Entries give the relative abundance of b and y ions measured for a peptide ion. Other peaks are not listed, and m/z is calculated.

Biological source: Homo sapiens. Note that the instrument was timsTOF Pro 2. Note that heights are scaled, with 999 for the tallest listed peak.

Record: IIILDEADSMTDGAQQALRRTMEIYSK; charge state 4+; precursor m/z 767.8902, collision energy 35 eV
	227.175[222] [b2]
	340.259[421] [b3]
	453.344[116] [b4]
	510.292[370] [y4]
	568.370[333] [b5]
	876.465[490] [y15^2+]
	933.978[564] [y16^2+]
	984.502[398] [y17^2+]
	1050.022[227] [y18^2+]
	1093.538[999] [y19^2+]
	1099.565[731] [b20^2+]
	1151.052[351] [y20^2+]
	1186.570[453] [y21^2+]
	1251.092[671] [y22^2+]
	1308.605[379] [y23^2+]
	1365.147[361] [y24^2+]

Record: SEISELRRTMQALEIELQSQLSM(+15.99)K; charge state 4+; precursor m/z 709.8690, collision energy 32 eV
	355.181[465] [y6^2+]
	381.180[278] [y3]
	419.210[275] [y7^2+]
	475.752[640] [y8^2+]
	494.264[502] [y4]
	622.323[231] [y5]
	701.859[350] [b12^2+]
	709.355[328] [y6]
	758.401[253] [b13^2+]
	822.922[421] [b14^2+]
	837.413[240] [y7]
	879.464[437] [b15^2+]
	933.471[319] [y16^2+]
	943.986[999] [b16^2+]
	950.498[128] [y8]
	971.527[215] [b8]
	1000.528[297] [b17^2+]
	1064.557[334] [b18^2+]
	1079.540[172] [y9]
	1108.073[272] [b19^2+]
	1146.114[200] [y19^2+]

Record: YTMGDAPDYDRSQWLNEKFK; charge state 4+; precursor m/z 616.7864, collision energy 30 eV
	265.118[823] [b2]
	568.207[697] [b5]
	665.362[626] [y5]
	668.362[485] [y10^2+]
	778.446[500] [y6]
	864.921[999] [y13^2+]
	913.447[753] [y14^2+]
	948.966[408] [y15^2+]
	964.525[345] [y7]
	1006.479[654] [y16^2+]
	1034.990[415] [y17^2+]
	1372.547[535] [b12]
	1500.606[148] [b13]

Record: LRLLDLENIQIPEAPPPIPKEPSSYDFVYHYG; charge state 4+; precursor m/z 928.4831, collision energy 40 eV
	427.261[400] [b7^2+]
	484.282[123] [b8^2+]
	496.361[702] [b4]
	539.225[538] [y4]
	540.824[440] [b9^2+]
	604.854[999] [b10^2+]
	611.388[307] [b5]
	638.293[569] [y5]
	661.396[681] [b11^2+]
	667.788[963] [y11^2+]
	724.472[446] [b6]
	785.362[487] [y6]
	809.962[548] [b14^2+]
	844.883[702] [y14^2+]
	853.514[435] [b7]
	901.425[51] [y15^2+]
	967.557[440] [b8]
	998.478[333] [y17^2+]
	1047.004[487] [y18^2+]
	1063.452[389] [y8]
	1080.641[292] [b9]
	1082.523[369] [y19^2+]
	1147.044[686] [y20^2+]
	1195.571[733] [y21^2+]
	1208.700[743] [b10]
	1252.113[410] [y22^2+]
	1321.784[497] [b11]
	1688.759[343] [y14]

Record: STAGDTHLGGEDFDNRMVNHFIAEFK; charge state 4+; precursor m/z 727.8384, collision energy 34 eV
	260.124[90] [b3]
	294.181[912] [y2]
	317.146[171] [b4]
	335.643[185] [b7^2+]
	377.710[210] [y6^2+]
	392.185[80] [b8^2+]
	423.224[123] [y3]
	432.173[157] [b5]
	446.240[282] [y7^2+]
	449.207[87] [b10^2+]
	494.261[570] [y4]
	503.261[143] [y8^2+]
	513.728[99] [b11^2+]
	533.220[151] [b6]
	552.795[120] [y9^2+]
	571.241[136] [b12^2+]
	607.345[999] [y5]
	644.776[94] [b13^2+]
	670.279[249] [b7]
	696.366[9] [y11^2+]
	702.289[156] [b14^2+]
	753.388[312] [y12^2+]
	754.413[323] [y6]
	759.311[101] [b15^2+]
	783.363[205] [b8]
	810.901[246] [y13^2+]
	837.361[89] [b16^2+]
	840.385[195] [b9]
	884.435[513] [y14^2+]
	891.472[156] [y7]
	897.406[52] [b10]
	902.881[29] [b17^2+]
	941.949[115] [y15^2+]
	952.416[131] [b18^2+]
	1005.515[58] [y8]
	1006.470[166] [y16^2+]
	1009.437[462] [b19^2+]
	1026.449[99] [b11]
	1034.981[276] [y17^2+]
	1063.492[857] [y18^2+]
	1077.967[165] [b20^2+]
	1104.584[54] [y9]
	1120.034[289] [y19^2+]
	1141.476[108] [b12]
	1151.501[44] [b21^2+]
	1188.563[77] [y20^2+]
	1235.624[12] [y10]
	1239.087[131] [y21^2+]
	1296.600[57] [y22^2+]
	1308.083[81] [b24^2+]
	1403.571[66] [b14]